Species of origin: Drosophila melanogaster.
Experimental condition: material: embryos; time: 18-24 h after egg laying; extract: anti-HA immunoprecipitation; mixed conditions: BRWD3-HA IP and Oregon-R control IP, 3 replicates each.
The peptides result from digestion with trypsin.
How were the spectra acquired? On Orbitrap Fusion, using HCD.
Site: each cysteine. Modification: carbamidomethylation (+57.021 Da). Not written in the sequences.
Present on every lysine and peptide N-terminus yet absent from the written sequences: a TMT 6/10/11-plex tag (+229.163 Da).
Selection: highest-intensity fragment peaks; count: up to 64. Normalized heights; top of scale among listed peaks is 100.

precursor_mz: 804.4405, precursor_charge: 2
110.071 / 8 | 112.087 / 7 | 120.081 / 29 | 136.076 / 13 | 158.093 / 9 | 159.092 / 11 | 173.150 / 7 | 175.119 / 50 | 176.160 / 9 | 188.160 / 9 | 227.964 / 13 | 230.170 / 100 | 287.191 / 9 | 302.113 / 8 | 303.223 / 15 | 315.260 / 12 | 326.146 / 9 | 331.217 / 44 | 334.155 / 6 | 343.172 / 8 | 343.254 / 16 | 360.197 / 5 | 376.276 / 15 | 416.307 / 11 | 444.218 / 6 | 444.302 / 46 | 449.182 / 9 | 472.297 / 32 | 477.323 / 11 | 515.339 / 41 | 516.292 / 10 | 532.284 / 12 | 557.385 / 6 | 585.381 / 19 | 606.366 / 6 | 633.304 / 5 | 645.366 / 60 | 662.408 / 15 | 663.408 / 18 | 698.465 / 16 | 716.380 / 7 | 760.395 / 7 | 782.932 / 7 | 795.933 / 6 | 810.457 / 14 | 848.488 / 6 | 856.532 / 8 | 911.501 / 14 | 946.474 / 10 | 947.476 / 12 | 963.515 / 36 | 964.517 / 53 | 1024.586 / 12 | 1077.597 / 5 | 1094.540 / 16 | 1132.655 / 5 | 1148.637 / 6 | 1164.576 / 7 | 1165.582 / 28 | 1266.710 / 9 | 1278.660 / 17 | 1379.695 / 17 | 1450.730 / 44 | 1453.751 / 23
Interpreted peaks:
* 112.09 = imm. R-NH3
* 120.08 = imm. F
* 158.09 = y1-NH3
* 159.09 = imm. W
* 175.12 = y1
* 230.17 = tag ion
* 303.22 = a1
* 331.22 = b1
* 343.17 = y3-NH3
* 360.20 = y3
* 416.31 = a2
* 444.22 = y4-NH3
* 444.30 = b2
* 449.18 = int FWD
* 515.34 = b3
* 532.28 = y5
* 645.37 = y6
* 662.41 = b4
* 760.40 = y7
* 795.93 = parent-NH3^2
* 848.49 = b5
* 946.47 = y8
* 947.48 = y8 isotope
* 963.52 = b6
* 1164.58 = y10
ID: TLAFWDIATGQR
Estimated confidence: 99%
Modified residues: only the fixed ones
Chemical formula: C71[13C]4H115N18[15N]O20
Precursor error: -0.4 ppm
Matched intensity: 51%
Backbone bonds with an ion: 9 of 11
Source protein: U5 small nuclear ribonucleoprotein 40 kDa protein (Dmel\CG3436, Q9VPL0)
Position in protein: 121-132
Species: Drosophila melanogaster